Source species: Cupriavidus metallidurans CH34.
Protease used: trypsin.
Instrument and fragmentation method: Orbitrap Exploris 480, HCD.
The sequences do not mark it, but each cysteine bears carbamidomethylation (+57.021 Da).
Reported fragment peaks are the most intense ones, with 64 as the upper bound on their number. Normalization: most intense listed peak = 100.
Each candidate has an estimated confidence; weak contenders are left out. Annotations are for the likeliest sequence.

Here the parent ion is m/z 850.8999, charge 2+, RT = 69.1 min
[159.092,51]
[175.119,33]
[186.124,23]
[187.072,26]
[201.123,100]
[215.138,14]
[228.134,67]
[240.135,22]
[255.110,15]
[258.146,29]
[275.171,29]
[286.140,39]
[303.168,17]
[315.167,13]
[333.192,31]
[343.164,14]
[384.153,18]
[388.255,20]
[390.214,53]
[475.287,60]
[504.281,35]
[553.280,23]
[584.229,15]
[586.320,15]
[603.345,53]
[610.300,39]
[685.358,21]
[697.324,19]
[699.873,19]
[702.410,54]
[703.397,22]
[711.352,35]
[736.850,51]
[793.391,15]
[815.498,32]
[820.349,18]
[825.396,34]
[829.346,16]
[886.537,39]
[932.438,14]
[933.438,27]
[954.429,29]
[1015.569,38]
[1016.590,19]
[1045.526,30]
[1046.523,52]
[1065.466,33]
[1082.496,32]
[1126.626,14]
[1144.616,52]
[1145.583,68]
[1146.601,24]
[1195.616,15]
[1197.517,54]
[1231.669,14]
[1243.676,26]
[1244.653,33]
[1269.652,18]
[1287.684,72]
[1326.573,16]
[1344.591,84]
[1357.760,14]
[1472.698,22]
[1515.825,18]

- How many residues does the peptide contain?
  Residues: 14.

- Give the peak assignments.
  - y2, 333.192
- y3, 390.214
- y4, 553.280
- y5, 610.300
- y6, 711.352
- y7, 825.396
- y8, 954.429
- y9, 1082.496
- y10, 1197.517
- y11, 1344.591
- y12, 1472.698
- y12++, 736.850
- y13++, 793.391
- b4, 504.281
- y9-NH3, 1065.466
- y11-H2O, 1326.573
- a2, 201.123
- immonium W, 159.092

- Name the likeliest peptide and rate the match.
  1. DIKFDQENTGYGWK (prob. 0.99)
Apparently also in the isolation window: ADVQGSQEALVQSLQK (2+), giving b2 187.072, y2 275.171, b3 286.140, y3 388.255, y4 475.287, y5 603.345, y7 815.498, y8 886.537